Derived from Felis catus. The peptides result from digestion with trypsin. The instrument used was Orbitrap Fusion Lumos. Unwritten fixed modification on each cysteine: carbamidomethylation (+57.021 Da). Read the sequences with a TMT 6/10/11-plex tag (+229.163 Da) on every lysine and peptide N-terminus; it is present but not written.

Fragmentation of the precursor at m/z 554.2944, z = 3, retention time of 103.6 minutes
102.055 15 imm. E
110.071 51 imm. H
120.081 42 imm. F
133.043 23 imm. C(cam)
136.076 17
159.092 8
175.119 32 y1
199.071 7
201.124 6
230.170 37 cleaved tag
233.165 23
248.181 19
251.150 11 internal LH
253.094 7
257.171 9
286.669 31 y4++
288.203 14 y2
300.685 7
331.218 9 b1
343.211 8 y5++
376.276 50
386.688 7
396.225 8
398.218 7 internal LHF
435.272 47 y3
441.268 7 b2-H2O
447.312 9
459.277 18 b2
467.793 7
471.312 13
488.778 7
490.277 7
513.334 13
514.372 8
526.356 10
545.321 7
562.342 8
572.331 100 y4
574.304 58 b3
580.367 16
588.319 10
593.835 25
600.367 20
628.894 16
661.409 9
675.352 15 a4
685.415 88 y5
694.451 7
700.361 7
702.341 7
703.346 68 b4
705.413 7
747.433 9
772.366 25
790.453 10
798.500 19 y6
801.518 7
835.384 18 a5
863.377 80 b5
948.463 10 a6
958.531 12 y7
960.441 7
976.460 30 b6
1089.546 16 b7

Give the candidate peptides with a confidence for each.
{"TQDECILHFLR": "99%"}

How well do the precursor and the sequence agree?
Theory gives m/z 554.2941; the error is then +0.5 ppm.

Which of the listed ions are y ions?
y1, y2, y3, y4, y5, y6 and y7.

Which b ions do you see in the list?
b1, b2, b3, b4, b5, b6 and b7.

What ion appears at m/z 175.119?
m/z 175.119 corresponds to y1, i.e. the last residue (R), charge 1+.